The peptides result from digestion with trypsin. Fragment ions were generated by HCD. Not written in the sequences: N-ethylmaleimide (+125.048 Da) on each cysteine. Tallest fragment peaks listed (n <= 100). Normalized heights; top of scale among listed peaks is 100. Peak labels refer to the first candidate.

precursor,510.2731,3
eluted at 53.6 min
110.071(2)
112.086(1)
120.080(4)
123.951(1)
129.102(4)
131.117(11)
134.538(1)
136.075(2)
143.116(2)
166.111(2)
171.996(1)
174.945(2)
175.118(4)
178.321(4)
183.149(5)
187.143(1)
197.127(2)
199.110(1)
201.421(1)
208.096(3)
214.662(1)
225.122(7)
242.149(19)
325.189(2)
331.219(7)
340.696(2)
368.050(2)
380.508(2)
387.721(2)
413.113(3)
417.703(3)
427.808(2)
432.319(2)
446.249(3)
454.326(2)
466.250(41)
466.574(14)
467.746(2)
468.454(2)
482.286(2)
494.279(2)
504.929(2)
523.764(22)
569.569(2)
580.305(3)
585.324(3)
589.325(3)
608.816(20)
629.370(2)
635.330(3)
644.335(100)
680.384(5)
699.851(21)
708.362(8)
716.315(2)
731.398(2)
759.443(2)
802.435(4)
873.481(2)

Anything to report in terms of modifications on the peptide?
Yes, modified as follows: deamidation on N6.

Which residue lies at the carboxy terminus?
R, arginine.

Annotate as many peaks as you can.
112.086 = immonium R-NH3; 166.111 = y2++; 175.118 = y1; 225.122 = b2-NH3; 242.149 = b2; 331.219 = y2; 446.249 = y3; 466.250 = y8++; 523.764 = y9++; 580.305 = y10++; 608.816 = y11++; 635.330 = y12-H2O++; 644.335 = y12++; 699.851 = y13-NH3++; 708.362 = y13++

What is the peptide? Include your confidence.
LQAGLN[+0.9840]GLSLDDRR
Estimated probability: 99%

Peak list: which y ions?
y1, y2, y3, y8, y9, y10, y11, y12 and y13.

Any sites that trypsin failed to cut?
The enzyme failed to cut after R13, giving a count of 1.

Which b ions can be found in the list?
b2.

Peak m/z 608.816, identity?
You are looking at y11++ at m/z 608.816, which corresponds to the last 11 residues (GLNGLSLDDRR), charge 2+.